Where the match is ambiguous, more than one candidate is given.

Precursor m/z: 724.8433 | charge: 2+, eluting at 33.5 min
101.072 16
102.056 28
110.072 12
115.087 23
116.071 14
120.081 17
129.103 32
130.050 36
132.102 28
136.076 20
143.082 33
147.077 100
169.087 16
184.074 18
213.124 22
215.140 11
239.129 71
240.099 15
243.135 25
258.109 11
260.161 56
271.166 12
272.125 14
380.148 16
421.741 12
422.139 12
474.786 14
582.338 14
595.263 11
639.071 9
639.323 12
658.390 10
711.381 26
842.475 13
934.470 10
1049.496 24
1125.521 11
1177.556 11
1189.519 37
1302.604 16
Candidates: {"AAEQDEM(ox)RLELQ": "99%"}
PTMs: oxidation on M7
Molecular formula: C58H97N17O24S
Monoisotopic mass: 1447.6613 Da
Precursor mass error: +7.4 ppm
Bonds covered: 7 of 11
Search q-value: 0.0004
Protein: Somatostatin (Sst, P60041)
Precursor neutral mass: 1447.672 Da
Order not shown by the fragments: E6-M7, R8-E10
Fragment annotation:
- 147.077: y1
- 260.161: y2
- 658.390: y5
- 934.470: y7
- 1049.496: y8
- 1177.556: y9
- 143.082: b2
- 272.125: b3
- 1189.519: b10
- 595.263: b10 2+
- 1302.604: b11
- 130.050: y1-NH3
- 243.135: y2-NH3
- 1125.521: b10-CH4SO
- 115.087: a2
- 240.099: internal EQ-H2O
- 258.109: internal EQ
- 101.072: immonium Q
- 102.056: immonium E

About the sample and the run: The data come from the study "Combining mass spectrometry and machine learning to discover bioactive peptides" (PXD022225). The analysed material came from Mus musculus. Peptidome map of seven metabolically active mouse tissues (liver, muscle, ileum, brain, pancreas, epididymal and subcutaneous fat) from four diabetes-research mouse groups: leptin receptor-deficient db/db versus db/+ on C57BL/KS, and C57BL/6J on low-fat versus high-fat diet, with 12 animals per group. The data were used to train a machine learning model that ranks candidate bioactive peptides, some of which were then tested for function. The sample: material: brain; strain: C57BL/KS; genotype: Lepr db/+; health: lean control; time: age 15 weeks. The samples were not digested with a protease. Which fragmentation method? HCD.